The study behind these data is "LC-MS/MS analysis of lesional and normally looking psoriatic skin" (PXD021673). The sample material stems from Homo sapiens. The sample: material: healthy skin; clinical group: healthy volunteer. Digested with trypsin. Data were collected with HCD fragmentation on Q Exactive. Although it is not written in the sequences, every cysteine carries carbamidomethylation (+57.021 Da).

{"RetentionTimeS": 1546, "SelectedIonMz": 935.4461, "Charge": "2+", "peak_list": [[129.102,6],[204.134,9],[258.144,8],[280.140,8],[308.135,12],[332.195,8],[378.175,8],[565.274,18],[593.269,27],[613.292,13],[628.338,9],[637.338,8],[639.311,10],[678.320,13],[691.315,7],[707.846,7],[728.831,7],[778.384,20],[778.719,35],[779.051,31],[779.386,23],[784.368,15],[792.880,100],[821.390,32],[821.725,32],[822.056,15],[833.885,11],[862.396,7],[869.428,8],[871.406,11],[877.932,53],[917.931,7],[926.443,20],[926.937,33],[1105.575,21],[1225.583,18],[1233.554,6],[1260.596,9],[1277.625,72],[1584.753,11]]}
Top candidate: DGLP(ox)GHP(ox)GQRGETGFQGK
ID confidence: tentative
Other candidates: none
Annotation: y(1)-18 = 129.102; y(2) = 204.134; a(3) = 258.144; internal-P(ox)GH = 308.135; y(3) = 332.195; a(6) = 565.274; b(6) = 593.269; y(6) = 637.338; y(12)^2+ = 639.311; y(13)^2+ = 707.846; y(15)-17^2+ = 784.368; y(15)^2+ = 792.880; b(16)^2+ = 833.885; b(17)^2+ = 862.396; y(17)-17^2+ = 869.428; y(17)^2+ = 877.932; p-18^2+ = 926.443; p-17^2+ = 926.937; b(12) = 1233.554; y(12)-17 = 1260.596; y(12) = 1277.625; y(15) = 1584.753